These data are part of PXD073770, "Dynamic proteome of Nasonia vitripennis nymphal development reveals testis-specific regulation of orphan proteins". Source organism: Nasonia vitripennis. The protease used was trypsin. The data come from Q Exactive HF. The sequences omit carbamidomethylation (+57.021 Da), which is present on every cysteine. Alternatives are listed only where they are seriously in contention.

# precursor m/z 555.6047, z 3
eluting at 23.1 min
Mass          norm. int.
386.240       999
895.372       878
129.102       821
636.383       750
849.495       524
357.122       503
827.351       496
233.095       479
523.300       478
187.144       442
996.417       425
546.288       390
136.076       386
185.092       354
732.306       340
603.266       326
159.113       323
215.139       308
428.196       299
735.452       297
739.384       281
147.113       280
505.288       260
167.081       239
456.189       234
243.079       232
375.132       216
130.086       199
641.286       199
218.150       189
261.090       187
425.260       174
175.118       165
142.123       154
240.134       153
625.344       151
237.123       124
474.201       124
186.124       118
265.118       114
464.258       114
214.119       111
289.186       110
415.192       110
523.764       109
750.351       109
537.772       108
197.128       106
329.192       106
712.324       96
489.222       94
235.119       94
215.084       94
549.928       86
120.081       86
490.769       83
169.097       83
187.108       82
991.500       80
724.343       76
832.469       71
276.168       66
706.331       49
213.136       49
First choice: REEPEADVNAEHLR
Reliability: 90%
PTMs: none
Formula: C68H109N23O26
Calculated monoisotopic mass: 1663.7914 Da
Error: +0.5 ppm
Cleavages seen: 8 of 13
Observed mass: 1663.792 Da
Annotated peaks:
- y1 +R, 175.118
- y3 +HL, 425.260
- y3(2+), 213.136
- y5 +AE, 625.344
- y6 +N, 739.384
- b3 +REE, 415.192
- b5 +PE, 641.286
- b6 +A, 712.324
- b7 +D, 827.351
- precursor-NH3(3+), 549.928